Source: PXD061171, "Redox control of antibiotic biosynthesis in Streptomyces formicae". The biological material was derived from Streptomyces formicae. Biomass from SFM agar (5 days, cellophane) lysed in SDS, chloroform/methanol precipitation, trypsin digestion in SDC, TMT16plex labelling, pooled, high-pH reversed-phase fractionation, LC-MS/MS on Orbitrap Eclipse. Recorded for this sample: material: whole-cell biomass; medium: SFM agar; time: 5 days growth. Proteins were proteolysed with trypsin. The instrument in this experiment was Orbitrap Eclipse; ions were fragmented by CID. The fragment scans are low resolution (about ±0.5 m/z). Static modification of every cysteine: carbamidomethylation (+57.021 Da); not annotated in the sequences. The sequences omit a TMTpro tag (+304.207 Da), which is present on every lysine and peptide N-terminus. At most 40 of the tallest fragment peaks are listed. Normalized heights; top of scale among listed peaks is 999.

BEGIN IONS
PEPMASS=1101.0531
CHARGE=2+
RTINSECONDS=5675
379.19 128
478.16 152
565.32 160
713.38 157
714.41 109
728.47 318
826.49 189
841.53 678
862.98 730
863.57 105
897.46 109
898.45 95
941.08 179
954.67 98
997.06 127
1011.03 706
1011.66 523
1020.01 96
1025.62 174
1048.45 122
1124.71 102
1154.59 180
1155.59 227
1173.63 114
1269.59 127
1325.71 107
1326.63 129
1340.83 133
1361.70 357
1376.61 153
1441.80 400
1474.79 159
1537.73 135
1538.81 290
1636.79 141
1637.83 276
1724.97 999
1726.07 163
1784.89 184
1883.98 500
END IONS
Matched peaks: 565.32 y4 | 713.38 b4 | 826.49 b5 | 897.46 b6 | 1025.62 b7 | 1154.59 b8 | 1325.71 b11 | 1537.73 b13 | 1636.79 b14
Peptide: GFGFIAQEGGGPDVFVHY (prob. 90%)
Calculated monoisotopic mass: 2200.0914 Da
Species: Streptomyces formicae
Measured neutral mass: 2200.092 Da
Residues whose order the peaks leave open: G1-F4, P12-D13, F15-Y18